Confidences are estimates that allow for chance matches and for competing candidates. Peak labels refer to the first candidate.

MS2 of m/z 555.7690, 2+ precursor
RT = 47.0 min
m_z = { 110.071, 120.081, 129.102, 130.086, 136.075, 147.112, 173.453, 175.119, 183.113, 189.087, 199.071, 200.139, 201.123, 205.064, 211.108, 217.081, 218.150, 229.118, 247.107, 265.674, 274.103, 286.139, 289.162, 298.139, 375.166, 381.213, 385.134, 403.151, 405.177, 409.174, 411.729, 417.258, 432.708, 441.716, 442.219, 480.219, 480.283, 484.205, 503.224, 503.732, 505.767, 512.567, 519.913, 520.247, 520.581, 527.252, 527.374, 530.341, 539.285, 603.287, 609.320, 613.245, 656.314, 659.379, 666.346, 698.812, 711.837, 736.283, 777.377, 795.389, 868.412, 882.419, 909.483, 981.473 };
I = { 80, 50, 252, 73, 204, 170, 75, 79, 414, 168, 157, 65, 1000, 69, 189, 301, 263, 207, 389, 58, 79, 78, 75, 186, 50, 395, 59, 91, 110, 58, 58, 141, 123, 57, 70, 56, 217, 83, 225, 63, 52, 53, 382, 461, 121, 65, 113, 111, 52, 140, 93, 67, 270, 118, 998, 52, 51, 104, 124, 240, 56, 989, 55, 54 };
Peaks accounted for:
147.112	y1 +K
218.150	y2 +A
381.213	y3 +Y
480.283	y4 +V
609.320	y5 +E
666.346	y6 +G
795.389	y7 +E
882.419	y8 +S
441.716	y8(2+)
229.118	b2 +EV
129.102	y1-H2O
130.086	y1-NH3
200.139	y2-H2O
777.377	y7-H2O
432.708	y8-H2O(2+)
211.108	b2-H2O
298.139	b3-H2O
484.205	b5-H2O
613.245	b6-H2O
201.123	a2
189.087	internal SE-CO
199.071	internal SE-H2O
217.081	internal SE
274.103	internal SEG
286.139	internal GEV
136.075	Y immonium
Matches:
1. EVSEGEVYAK (firm)
Modified residues: none
Theoretical neutral mass: 1109.5241 Da
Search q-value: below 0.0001
From protein: peptidylprolyl isomerase (tig, C0DAE6)
Protein positions: 41-50
Species: [Clostridium] asparagiforme
Precursor neutral mass: 1109.523 Da
Stretches of unproven order: E1-V2

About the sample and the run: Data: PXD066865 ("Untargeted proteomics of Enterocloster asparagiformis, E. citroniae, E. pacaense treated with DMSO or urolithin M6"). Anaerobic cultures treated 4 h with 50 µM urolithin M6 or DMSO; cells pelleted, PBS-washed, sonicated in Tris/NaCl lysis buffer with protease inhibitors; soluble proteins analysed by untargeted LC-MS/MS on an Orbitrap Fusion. Conditions of this sample: material: cell lysate; treatment: vehicle (DMSO); time: 4 h. Peptides were generated by digestion with trypsin. Run on Orbitrap Fusion.